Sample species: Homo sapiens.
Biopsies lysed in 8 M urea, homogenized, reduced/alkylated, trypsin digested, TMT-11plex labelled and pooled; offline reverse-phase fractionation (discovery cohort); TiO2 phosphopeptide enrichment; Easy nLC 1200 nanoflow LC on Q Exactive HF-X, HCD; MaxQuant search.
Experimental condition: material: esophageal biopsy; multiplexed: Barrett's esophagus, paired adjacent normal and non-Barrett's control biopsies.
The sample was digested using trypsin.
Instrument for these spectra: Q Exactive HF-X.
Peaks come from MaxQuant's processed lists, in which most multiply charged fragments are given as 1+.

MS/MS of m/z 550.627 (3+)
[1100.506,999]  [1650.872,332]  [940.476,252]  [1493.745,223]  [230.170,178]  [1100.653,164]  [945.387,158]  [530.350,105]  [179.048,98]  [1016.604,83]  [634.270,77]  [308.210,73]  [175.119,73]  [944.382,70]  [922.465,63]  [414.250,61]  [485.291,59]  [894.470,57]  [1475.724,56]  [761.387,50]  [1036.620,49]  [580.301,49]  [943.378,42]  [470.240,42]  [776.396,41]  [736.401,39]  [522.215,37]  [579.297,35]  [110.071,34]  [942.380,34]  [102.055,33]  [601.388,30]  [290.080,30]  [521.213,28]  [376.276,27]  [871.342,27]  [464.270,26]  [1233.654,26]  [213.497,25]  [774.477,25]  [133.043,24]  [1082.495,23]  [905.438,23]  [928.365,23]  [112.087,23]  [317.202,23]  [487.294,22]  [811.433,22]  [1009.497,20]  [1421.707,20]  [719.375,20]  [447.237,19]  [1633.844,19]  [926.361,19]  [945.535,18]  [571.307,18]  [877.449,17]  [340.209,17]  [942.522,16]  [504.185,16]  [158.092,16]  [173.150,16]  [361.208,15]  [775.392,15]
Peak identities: 102.06: immonium E, 112.09: immonium R-NH3, 133.04: immonium C(cam), 158.09: y1-NH3, 175.12: y1, 230.17: cleaved tag, 634.27: b3, 774.48: y4, 1016.60: y6, 1233.65: b6
Likeliest peptide: [TMT6plex]-C[Carbamidomethyl]EDLEK[TMT6plex]QNR 90%
Mods: a TMT 6/10/11-plex tag on the N-terminus, carbamidomethylation on C1 and a TMT 6/10/11-plex tag on K6 | Elemental formula: C62[13C]8H118N18[15N]2O23S | Intensity explained: 13% | Protein's organism: Homo sapiens